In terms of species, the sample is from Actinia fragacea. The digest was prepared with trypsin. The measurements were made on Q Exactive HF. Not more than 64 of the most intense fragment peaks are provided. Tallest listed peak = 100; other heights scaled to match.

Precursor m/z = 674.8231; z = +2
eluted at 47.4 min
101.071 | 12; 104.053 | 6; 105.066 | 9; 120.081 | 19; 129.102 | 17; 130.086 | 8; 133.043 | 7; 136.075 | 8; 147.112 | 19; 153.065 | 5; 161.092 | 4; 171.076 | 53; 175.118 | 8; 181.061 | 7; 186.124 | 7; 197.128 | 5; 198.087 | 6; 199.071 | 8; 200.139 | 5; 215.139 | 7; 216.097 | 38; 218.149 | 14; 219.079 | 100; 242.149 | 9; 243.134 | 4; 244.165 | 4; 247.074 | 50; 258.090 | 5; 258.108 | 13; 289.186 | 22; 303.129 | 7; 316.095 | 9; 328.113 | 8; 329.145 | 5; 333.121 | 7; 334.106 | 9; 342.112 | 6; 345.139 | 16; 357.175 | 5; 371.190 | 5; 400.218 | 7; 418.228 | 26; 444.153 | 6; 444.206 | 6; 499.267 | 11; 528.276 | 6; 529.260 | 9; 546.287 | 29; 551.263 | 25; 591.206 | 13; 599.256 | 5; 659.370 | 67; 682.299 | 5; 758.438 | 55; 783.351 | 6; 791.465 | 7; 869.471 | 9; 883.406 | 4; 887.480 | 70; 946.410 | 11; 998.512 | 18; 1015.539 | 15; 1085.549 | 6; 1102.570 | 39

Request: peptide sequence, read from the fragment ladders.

Charge 2+ and m/z 674.8231 put the neutral mass of the precursor at 1347.632 Da.

y series read C-terminus first; origin at water plus a proton (19.018):
y1 147.112: +128.094 = K
y2 218.149: +71.037 = A
y3 289.186: +71.037 = A
y4 418.228: +129.042 = E
y5 546.287: +128.059 = Q
y6 659.370: +113.083 = L/I
y7 758.438: +99.068 = V
y8 887.480: +129.042 = E
y9 1015.539: +128.059 = Q
y10 1102.570: +87.031 = S
From the last y ion up to MH+: 246.07 = a gap that fits D + M (order open)

Reading the b ions from the N-terminus, with a proton (1.007) as the start:
b2 247.074: +246.067 = a gap that fits D + M (order open)
b3 334.106: +87.032 = S
b5 591.206: +257.100 = a gap that fits A + W, or C(+57.02) + P, or E + Q (order open)

Together the steps give (246.067 Da)SQEVLQEAAK, with each open stretch written as its mass. L = Leu or Ile.

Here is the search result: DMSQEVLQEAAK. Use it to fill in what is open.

The gap of 246.067 is DM, calculated 246.067.
The peptide's calculated mass is 1347.634 Da.

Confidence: confident
Peak annotations:
  101.071 immonium Q
  104.053 immonium M
  129.102 y1-H2O
  130.086 y1-NH3
  147.112 y1
  198.087 int(SQ-H2O)
  200.139 y2-H2O
  216.097 int(SQ)
  218.149 y2
  219.079 a2
  242.149 int(LQ)
  247.074 b2
  258.108 int(QE)
  289.186 y3
  316.095 b3-H2O
  329.145 int(QEA)
  334.106 b3
  345.139 int(SQE)
  357.175 int(QEV)
  371.190 int(LQE)
  400.218 y4-H2O
  418.228 y4
  444.153 b4-H2O
  444.206 int(SQEV)
  499.267 y9-H2O 2+
  528.276 y5-H2O
  529.260 y5-NH3
  546.287 y5
  591.206 b5
  659.370 y6
  758.438 y7
  869.471 y8-H2O
  887.480 y8
  998.512 y9-NH3
  1015.539 y9
  1085.549 y10-NH3
  1102.570 y10